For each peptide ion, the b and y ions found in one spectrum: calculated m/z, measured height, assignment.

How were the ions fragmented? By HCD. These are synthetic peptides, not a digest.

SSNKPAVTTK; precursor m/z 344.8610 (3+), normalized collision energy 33
147.1128 <675> (y1)
175.0713 <161> (b2)
175.1077 <104> (y3++)
248.1605 <443> (y2)
308.6869 <81> (y6++)
349.2082 <667> (y3)
448.2766 <239> (y4)
514.2620 <47> (b5)
519.3137 <214> (y5)
585.2991 <90> (b6)
616.3665 <999> (y6)
744.4614 <92> (y7)

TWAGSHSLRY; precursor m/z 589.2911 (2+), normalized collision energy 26
182.0812 <197> (y1)
288.1343 <449> (b2)
338.1823 <42> (y2)
359.1714 <93> (b3)
381.6983 <12> (y6++)
410.2090 <92> (y7++)
416.1928 <32> (b4)
445.7276 <441> (y8++)
451.2664 <30> (y3)
498.7541 <143> (b9++)
538.2984 <130> (y4)
538.7672 <214> (y9++)
640.2838 <21> (b6)
675.3573 <148> (y5)
762.3893 <79> (y6)
819.4108 <457> (y7)
840.3999 <22> (b8)
890.4479 <999> (y8)
1076.5272 <19> (y9)

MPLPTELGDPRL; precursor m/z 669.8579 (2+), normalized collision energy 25
132.1019 <36> (y1)
229.1005 <35> (b2)
342.1846 <215> (b3)
385.2558 <999> (y3)
499.2693 <88> (y9++)
555.8113 <59> (y10++)
557.3042 <20> (y5)
604.3377 <65> (y11++)
782.4117 <31> (b7)
900.4785 <17> (y8)
954.4601 <677> (b9)
997.5313 <354> (y9)
1110.6154 <57> (y10)
1207.6140 <17> (b11)